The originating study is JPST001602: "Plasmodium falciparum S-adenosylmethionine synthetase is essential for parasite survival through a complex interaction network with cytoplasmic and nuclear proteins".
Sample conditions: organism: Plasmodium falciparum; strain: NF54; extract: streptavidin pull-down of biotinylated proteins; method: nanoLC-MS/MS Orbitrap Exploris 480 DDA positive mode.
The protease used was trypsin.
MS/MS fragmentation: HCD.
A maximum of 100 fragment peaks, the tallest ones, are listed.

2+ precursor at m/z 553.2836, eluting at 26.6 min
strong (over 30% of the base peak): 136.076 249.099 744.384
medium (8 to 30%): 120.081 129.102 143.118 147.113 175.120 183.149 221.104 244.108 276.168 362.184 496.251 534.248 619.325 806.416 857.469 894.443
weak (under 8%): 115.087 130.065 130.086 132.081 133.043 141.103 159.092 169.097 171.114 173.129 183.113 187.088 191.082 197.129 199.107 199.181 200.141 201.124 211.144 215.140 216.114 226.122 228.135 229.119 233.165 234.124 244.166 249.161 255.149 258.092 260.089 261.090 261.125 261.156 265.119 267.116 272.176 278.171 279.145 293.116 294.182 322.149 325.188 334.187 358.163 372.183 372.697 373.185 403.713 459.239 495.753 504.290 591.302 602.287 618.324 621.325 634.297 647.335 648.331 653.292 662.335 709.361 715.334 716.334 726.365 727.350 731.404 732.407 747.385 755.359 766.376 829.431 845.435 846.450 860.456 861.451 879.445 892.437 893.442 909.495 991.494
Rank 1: (-17.03)-QHLPINMNR
Certainty: 98%
PTMs: cyclisation to pyroglutamate on the N-terminus; Molecular formula: C47H76N16O13S; Precursor error: +2.5 ppm; Matched intensity: 40%; Bonds covered: 5 of 8; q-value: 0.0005; Measured neutral mass: 1104.553 Da
Annotation:
175.120  y1
221.104  a2
249.099  b2
325.188  int(PIN)
334.187  a3
362.184  b3
372.697  y6 2+
459.239  b4
534.248  y4
647.335  y5
727.350  y6-NH3
744.384  y6
857.469  y7